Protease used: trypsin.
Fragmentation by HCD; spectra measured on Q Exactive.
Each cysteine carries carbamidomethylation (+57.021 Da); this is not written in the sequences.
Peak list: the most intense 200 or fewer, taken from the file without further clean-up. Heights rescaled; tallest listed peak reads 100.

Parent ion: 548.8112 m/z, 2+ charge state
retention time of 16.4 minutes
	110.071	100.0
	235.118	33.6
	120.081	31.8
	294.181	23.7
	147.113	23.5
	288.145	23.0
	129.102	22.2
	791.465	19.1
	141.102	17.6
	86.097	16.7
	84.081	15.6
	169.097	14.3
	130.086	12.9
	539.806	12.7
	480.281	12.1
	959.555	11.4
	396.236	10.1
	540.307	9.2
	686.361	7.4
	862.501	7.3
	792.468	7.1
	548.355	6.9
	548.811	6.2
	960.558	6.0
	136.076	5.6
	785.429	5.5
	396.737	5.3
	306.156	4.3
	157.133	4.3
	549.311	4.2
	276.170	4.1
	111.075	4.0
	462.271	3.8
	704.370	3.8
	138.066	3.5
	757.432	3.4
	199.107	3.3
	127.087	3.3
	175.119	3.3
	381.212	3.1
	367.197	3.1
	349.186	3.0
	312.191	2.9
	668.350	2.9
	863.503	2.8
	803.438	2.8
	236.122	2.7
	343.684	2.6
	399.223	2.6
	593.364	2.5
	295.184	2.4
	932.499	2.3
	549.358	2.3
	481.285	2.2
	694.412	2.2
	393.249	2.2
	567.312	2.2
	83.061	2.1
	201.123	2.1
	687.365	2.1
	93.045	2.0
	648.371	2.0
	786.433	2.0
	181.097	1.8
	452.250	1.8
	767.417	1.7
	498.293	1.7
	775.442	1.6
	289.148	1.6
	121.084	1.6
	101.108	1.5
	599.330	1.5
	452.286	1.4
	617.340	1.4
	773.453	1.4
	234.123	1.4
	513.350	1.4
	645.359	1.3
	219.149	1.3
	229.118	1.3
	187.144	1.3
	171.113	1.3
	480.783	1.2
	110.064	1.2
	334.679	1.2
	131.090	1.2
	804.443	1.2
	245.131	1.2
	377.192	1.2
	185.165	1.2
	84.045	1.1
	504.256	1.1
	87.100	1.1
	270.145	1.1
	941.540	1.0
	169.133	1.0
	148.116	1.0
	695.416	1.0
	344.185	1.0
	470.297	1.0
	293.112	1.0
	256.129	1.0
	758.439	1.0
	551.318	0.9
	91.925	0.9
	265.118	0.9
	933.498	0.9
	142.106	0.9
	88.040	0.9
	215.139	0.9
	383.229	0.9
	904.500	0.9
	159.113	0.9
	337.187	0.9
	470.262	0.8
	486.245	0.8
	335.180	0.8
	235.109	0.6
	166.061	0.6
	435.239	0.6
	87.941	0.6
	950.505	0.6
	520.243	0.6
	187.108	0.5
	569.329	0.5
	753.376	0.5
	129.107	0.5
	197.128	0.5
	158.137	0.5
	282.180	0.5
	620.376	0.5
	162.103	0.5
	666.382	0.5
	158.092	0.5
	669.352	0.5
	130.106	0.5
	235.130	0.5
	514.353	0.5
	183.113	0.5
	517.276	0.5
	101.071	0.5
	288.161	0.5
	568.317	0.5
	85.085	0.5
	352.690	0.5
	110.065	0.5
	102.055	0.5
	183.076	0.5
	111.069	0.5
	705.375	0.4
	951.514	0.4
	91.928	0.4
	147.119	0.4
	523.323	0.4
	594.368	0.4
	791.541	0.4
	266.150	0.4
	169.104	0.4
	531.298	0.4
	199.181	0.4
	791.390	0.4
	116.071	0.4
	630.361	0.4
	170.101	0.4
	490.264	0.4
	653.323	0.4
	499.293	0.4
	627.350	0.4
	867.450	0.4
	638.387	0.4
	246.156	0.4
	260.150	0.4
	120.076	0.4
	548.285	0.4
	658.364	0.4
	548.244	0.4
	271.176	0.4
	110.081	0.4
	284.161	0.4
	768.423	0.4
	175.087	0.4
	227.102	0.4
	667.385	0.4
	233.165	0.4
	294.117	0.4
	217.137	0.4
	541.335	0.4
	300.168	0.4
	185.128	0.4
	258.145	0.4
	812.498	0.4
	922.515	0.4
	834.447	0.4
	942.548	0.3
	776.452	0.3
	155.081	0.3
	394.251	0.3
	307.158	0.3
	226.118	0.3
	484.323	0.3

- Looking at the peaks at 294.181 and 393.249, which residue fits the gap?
  Gap: 99.068 | Match: valine (V) | Residue mass: 99.068

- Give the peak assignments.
  imm K-NH3 (84.08), imm K-NH3 M+1 (85.09), imm L/I (86.10), imm L/I M+1 (87.10), imm K (101.11), imm H (110.07), imm H M+1 (111.08), imm F (120.08), imm F M+1 (121.08), y1-H2O+ (129.10), y1-NH3+ (130.09), y1-H2O+ M+1 (130.11), y1-NH3+ M+1 (131.09), internal PA-CO (141.10), internal PA-CO M+1 (142.11), y1+ (147.11), y1+ M+1 (148.12), internal SV-CO (159.11), internal PA (169.10), internal PA M+1 (170.10), internal PT-CO (171.11), internal PT-H2O (181.10), internal LS-H2O (183.11), internal SV (187.11), internal TL-CO (187.14), internal TL-H2O (197.13), internal PT (199.11), internal LS (201.12), internal TL (215.14), b2+ (235.12), b2+ M+1 (236.12), internal PAP (266.15), internal APT (270.15), y2-H2O+ (276.17), b3-H2O+ (288.15), b3-H2O+ M+1 (289.15), y2+ (294.18), y2+ M+1 (295.18), b6-H2O++ (300.17), b3+ (306.16), b3+ M+1 (307.16), internal PTL (312.19), b7-H2O++ (343.68), b7-H2O++ M+1 (344.19), b7++ (352.69), internal PAPT (367.20), internal APTL (383.23), y3+ (393.25), y3+ M+1 (394.25), y7++ (396.24), y7++ M+1 (396.74), internal PTLS (399.22), y4-H2O+ (462.27), y4+ (480.28), y4+ M+1 (481.29), b5-H2O+ (486.25), internal PTLSV (498.29), internal PTLSV M+1 (499.29), b5+ (504.26), p-H2O++ (539.81), p-H2O++ M+1 (540.31), p++ (548.81), p++ M+1 (549.31), internal PAPTLS (567.31), internal PAPTLS M+1 (568.32), y5+ (593.36), y5+ M+1 (594.37), b6-H2O+ (599.33), b6+ (617.34), internal PTLSVF (645.36), b7-H2O+ (686.36), b7-H2O+ M+1 (687.37), y6+ (694.41), y6+ M+1 (695.42), b7+ (704.37), b7+ M+1 (705.38), y7-H2O+ (773.45), a8+ (775.44), a8+ M+1 (776.45), b8-H2O+ (785.43), b8-H2O+ M+1 (786.43), y7+ (791.47), y7+ M+1 (792.47), b8+ (803.44), b8+ M+1 (804.44), y8+ (862.50), y8+ M+1 (863.50), a9+ (922.52), b9-H2O+ (932.50), b9-H2O+ M+1 (933.50), y9-H2O+ (941.54), y9-H2O+ M+1 (942.55), b9+ (950.51), b9+ M+1 (951.51), y9+ (959.56), y9+ M+1 (960.56)

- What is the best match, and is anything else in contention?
  #1 HPAPTLSVFK (99%)

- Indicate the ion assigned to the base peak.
  The peak at m/z 110.071 belongs to imm H, i.e. the immonium ion of histidine.

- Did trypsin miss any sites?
  It has none.

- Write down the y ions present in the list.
  y1, y2, y3, y4, y5, y6, y7, y8 and y9.

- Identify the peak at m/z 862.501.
  The m/z 862.501 peak is y8+, meaning the last 8 residues (APTLSVFK), charge 1+.